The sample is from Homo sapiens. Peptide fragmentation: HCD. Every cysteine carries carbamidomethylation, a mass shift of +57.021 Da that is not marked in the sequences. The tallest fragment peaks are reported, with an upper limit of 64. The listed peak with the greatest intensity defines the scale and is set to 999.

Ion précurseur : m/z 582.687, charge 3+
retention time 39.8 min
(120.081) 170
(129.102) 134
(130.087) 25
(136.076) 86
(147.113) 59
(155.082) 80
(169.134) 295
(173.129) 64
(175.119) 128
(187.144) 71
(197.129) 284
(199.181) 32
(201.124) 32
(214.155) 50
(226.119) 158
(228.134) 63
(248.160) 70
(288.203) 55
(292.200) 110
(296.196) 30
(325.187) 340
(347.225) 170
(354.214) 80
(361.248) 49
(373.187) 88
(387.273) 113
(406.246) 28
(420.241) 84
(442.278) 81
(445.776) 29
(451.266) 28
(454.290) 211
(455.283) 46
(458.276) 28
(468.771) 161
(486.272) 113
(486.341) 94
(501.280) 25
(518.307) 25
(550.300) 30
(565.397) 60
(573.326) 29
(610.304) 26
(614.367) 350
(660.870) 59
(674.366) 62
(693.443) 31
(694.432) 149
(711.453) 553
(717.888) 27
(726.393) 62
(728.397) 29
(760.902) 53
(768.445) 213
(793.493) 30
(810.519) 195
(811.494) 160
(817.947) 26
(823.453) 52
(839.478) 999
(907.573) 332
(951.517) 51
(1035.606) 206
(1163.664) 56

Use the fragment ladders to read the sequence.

The precursor m/z of 582.687 at charge 3+ translates to a neutral mass of 1745.039 Da.

y series (read from the C-terminus; start 19.018, water plus a proton):
y1 175.119: +156.101 = R
y2 288.203: +113.084 = L/I
y3 387.273: +99.070 = V
y4 486.341: +99.068 = V
y6 711.453: +225.112 = a gap that may be P + Q (this step gives no order)
y7 810.519: +99.066 = V
y8 907.573: +97.054 = P
Gap from the last y ion to MH+: 838.47 = an unread stretch

From the N-terminus, the b series, with one proton (1.007) as its origin:
b ion 354.214: +353.207 = an unread stretch
b ion 501.280: +147.066 = F
b ion 614.367: +113.087 = L/I
b ion 768.445: +154.078 = a gap that may be G + P (this step gives no order)
b ion 839.478: +71.033 = A
b ion 1035.606: +196.128 = a gap that may be P + V (this step gives no order)
b ion 1163.664: +128.058 = Q

Joining the ladders at b 1163.664 and y 486.341: 97.05 = P

What the steps support is <gap 353.207>FL<gap 154.078>APVQPVVLR; they leave the rest open. L is written for L/I.

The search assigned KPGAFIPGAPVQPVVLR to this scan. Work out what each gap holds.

The gap of 353.207 is KPGA, calculated 353.206.
The gap of 154.078 is PG, calculated 154.074.
Total: 1745.035 Da calculated, 1745.039 Da from the precursor.

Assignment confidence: firm, 99%
Peak annotations: 839.478 is b_9, 711.453 is y_6, 614.367 is b_6, 325.187 is int. PVQ, 907.573 is y_8, 169.134 is int. PV-CO, 197.129 is int. PV, 768.445 is b_8, 454.290 is y_8++, 1035.606 is b_11, 810.519 is y_7, 120.081 is imm F, 468.771 is b_10++, 226.119 is int. QP, 694.432 is y_6-NH3, 175.119 is y_1, 486.272 is int. PGAFI, 387.273 is y_3, 292.200 is y_5++, 486.341 is y_4, 373.187 is int. PGAF, 420.241 is b_9++, 354.214 is b_4, 155.082 is int. PG, 228.134 is int. VQ, 1163.664 is b_12, 288.203 is y_2, 550.300 is int. PGAPVQ, 296.196 is int. PVV, 793.493 is y_7-NH3, 573.326 is b_12-H2O++, 445.776 is y_8-NH3++, 518.307 is b_11++, 501.280 is b_5